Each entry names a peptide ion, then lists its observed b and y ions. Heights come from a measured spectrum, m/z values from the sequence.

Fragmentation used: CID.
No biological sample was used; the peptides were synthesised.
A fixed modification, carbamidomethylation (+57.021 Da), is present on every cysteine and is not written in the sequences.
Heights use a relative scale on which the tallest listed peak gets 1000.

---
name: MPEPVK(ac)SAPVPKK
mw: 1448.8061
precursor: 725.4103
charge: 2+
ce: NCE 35
mz: [275.2078, 358.1431, 362.6885, 372.2605, 406.2046, 441.7231, 455.1959, 471.3289, 490.2495, 498.3160, 539.7837, 546.8424, 554.2643, 568.3817, 588.3101, 611.3637, 639.4188, 652.3575, 659.8901, 811.4019, 882.4390, 896.5564, 995.6248, 1078.5602, 1092.6776, 1175.6129, 1221.7201, 1303.7079, 1318.7729]
intensity: [30, 340, 10, 470, 10, 10, 30, 20, 30, 70, 40, 650, 110, 250, 30, 240, 150, 40, 430, 90, 220, 150, 40, 750, 1000, 50, 170, 190, 60]
ion: ["y2", "b3", "b6^2+", "y3", "b7^2+", "b8^2+", "b4", "y4", "b9^2+", "y9^2+", "b10^2+", "y10^2+", "b5", "y5", "b11^2+", "y11^2+", "y6", "b12^2+", "y12^2+", "b7", "b8", "y8", "y9", "b10", "y10", "b11", "y11", "b12", "y12"]

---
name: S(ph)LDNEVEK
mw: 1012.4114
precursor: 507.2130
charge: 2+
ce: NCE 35
mz: [147.1128, 252.6368, 276.1554, 281.0897, 309.6583, 367.1718, 375.2238, 396.1166, 423.7138, 618.3093, 639.2021, 733.3363, 738.2706, 846.4203, 867.3132]
intensity: [130, 90, 460, 250, 60, 140, 280, 140, 50, 410, 110, 1000, 130, 50, 250]
ion: ["y1", "y4^2+", "y2", "b2", "y5^2+", "y6^2+", "y3", "b3", "y7^2+", "y5", "b5", "y6", "b6", "y7", "b7"]

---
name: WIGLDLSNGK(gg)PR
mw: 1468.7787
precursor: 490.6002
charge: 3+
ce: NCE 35
mz: [175.1190, 257.6584, 272.1717, 286.1692, 300.1707, 343.1906, 357.1921, 386.7067, 443.2487, 470.2762, 500.7621, 514.3096, 557.3042, 571.3311, 585.3031, 599.8144, 642.3569, 648.3408, 685.3740, 698.3872, 772.4060, 785.4192, 899.4622, 956.4836]
intensity: [20, 20, 810, 80, 170, 200, 60, 240, 520, 170, 60, 60, 140, 160, 1000, 70, 250, 20, 140, 60, 40, 20, 50, 10]
ion: ["y1", "y3^2+", "y2", "y4^2+", "b2", "y5^2+", "b3", "y6^2+", "y7^2+", "b4", "y8^2+", "y3", "y9^2+", "y4", "b5", "b10^2+", "y11^2+", "b11^2+", "y5", "b6", "y6", "b7", "b8", "b9"]

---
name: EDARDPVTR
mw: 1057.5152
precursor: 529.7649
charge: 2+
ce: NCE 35
mz: [175.1190, 276.1666, 372.2116, 407.7301, 442.7090, 465.2436, 472.2878, 587.3148, 783.3632, 884.4108, 929.4799]
intensity: [20, 10, 10, 1000, 10, 60, 360, 240, 30, 20, 10]
ion: ["y1", "y2", "y6^2+", "y7^2+", "b8^2+", "y8^2+", "y4", "y5", "b7", "b8", "y8"]